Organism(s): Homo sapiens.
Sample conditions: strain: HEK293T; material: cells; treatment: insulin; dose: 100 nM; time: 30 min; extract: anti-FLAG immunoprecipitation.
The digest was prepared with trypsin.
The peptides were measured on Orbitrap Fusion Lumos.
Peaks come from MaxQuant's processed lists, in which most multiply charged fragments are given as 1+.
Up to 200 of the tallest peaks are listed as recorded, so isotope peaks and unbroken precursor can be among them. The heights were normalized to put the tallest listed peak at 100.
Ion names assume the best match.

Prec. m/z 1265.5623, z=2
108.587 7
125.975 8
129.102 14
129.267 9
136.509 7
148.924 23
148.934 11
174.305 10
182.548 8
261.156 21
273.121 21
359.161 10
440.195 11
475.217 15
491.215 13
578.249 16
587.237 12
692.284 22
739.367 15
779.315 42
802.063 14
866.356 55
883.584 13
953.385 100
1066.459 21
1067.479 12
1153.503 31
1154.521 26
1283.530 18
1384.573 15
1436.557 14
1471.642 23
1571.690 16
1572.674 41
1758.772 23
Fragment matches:
y2 +NK: 261.156
y4 +DD: 491.215
y5 +S: 578.249
y6 +N: 692.284
y7 +S: 779.315
y8 +S: 866.356
y9 +S: 953.385
y10 +L: 1066.459
y11 +S: 1153.503
y15: 1571.690
b5: 475.217
y1-H2O: 129.102
y3-NH3: 359.161
internal SGQ: 273.121
Best hit: TTSGQQGIWTSTESLSSSNSDDNK (90%)
Modified residues: none
Formula: C101H160N30O46
Theoretical neutral mass: 2529.1103 Da
Intensity explained: 55%
Species: Homo sapiens
Measured neutral mass: 2529.110 Da